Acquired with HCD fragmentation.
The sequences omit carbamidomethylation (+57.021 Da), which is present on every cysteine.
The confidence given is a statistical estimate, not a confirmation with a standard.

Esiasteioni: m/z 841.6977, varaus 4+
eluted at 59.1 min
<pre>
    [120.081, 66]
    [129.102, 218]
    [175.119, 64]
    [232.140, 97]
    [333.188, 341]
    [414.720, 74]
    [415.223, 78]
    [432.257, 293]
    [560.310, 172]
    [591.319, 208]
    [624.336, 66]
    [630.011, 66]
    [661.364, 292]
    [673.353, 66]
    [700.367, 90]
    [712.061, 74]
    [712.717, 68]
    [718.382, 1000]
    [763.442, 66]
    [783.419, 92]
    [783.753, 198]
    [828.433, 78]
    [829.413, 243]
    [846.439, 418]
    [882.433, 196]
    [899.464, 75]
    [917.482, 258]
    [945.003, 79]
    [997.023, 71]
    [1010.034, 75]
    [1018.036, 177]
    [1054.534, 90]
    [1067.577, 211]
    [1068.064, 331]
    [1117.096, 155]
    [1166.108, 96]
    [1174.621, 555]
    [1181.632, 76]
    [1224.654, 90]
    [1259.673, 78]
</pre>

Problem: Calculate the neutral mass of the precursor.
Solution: From (m/z − 1.00728) × 4 we get 3362.762 Da.

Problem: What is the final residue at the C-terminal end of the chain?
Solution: That is arginine (R).

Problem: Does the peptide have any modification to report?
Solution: The answer is no.

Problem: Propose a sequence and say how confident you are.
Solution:
  KIDLGVHVDGFIANVAHTFVVDVAQGTQVTGR (very strong)

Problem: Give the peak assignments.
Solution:
imm. F	120.081
y1	175.119
y2	232.140
y3	333.188
y8-H2O^2	414.720
y4-NH3	415.223
y4	432.257
y5	560.310
b11^2	591.319
b18^3	630.011
y6	661.364
y7-H2O	700.367
b20^3	712.061
y7	718.382
b7	763.442
b22^3	783.419
b22^3 M+1	783.753
y8-H2O	828.433
y8-NH3	829.413
y8	846.439
y9-H2O	899.464
y9	917.482
b19^2	1018.036
b20^2	1067.577
b21^2	1117.096
b22-NH3^2	1166.108
b22^2	1174.621
b11	1181.632
b24^2	1259.673